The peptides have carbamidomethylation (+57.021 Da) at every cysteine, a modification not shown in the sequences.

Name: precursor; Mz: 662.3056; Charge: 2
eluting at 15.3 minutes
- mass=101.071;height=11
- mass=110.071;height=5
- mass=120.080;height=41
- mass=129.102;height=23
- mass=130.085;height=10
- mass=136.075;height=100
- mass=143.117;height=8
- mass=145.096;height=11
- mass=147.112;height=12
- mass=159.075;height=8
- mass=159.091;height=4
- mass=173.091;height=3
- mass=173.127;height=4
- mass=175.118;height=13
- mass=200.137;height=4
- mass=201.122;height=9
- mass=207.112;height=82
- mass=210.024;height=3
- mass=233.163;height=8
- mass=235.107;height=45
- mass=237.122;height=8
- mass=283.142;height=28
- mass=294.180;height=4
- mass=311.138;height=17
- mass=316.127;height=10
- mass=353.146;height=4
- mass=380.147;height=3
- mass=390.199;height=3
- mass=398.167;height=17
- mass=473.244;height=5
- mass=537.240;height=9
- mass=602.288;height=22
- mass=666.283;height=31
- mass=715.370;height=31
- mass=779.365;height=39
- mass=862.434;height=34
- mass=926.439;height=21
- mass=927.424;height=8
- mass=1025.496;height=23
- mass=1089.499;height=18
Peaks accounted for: {"y1": 175.118, "y4": 537.240, "y5": 666.283, "y6": 779.365, "y7": 926.439, "y8": 1089.499, "b2": 235.107, "b3": 398.167, "y4-CH4SO": 473.244, "y5-CH4SO": 602.288, "y6-CH4SO": 715.370, "y7-CH4SO": 862.434, "y8-CH4SO": 1025.496, "a2": 207.112, "internal FY-CO": 283.142, "internal FY": 311.138, "internal FLE": 390.199, "imm(F)": 120.080, "imm(Y)": 136.075}
ID: SFYFLEM[+15.9949]NTR (prob. 99%)
Bonds covered: 6 of 9
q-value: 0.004
Taxon: Dictyostelium discoideum
Precursor neutral mass: 1322.597 Da

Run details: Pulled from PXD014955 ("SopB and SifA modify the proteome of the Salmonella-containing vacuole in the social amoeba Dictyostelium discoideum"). The study covers Dictyostelium discoideum and Salmonella enterica subsp. enterica serovar Typhimurium str. 14028S. Sample details: fraction: gel slice 5. Protease used: trypsin. Data were collected with HCD fragmentation on Q Exactive.